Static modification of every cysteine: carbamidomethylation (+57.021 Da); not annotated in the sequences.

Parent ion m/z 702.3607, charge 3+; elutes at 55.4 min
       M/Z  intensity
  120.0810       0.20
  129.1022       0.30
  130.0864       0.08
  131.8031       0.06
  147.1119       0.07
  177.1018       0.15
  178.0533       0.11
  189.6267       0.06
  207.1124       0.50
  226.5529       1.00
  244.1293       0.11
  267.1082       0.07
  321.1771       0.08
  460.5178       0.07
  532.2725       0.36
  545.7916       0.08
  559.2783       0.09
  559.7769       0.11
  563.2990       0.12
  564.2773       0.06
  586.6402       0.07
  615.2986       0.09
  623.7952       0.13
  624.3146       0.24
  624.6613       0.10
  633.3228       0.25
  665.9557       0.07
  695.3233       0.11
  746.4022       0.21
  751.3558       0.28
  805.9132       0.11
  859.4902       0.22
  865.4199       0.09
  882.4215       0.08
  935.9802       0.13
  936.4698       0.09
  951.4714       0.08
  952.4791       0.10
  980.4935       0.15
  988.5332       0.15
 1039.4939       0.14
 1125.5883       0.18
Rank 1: SFDKQQFVHELITPNSSK
Reliability: almost certain
Formula: C94H145N25O30
Mass error: +0.6 ppm
Share of listed intensity explained: 55%
Bonds covered: 10 of 17
Source protein: Probable 2,3-bisphosphoglycerate-independent phosphoglycerate mutase (apgM, A0A1M7T5P0)
Observed mass: 2104.060 Da
Order not fixed by the main ion series: S1-F2, D3-V8, P14-N15
Labelled peaks: 147.1119 is y1, 321.1771 is y3, 532.2725 is y5, 633.3228 is y6, 746.4022 is y7, 859.4902 is y8, 988.5332 is y9, 1125.5883 is y10, 563.2990 is y10++, 935.9802 is y16++, 980.4935 is b8, 559.2783 is b9++, 623.7952 is b10++, 936.4698 is b16++, 129.1022 is y1-H2O, 130.0864 is y1-NH3, 805.9132 is y14-NH3++, 207.1124 is a2, 244.1293 is int(DK), 267.1082 is int(HE), 120.0810 is imm F, 559.7769 is b9++ isotope

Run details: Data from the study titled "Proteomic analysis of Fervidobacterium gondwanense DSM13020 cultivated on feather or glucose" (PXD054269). This one is from Fervidobacterium gondwanense DSM 13020. Recorded for this sample: strain: DSM 13020; genome: CP126501. The proteins underwent trypsin digestion. Measured on Orbitrap Exploris 480.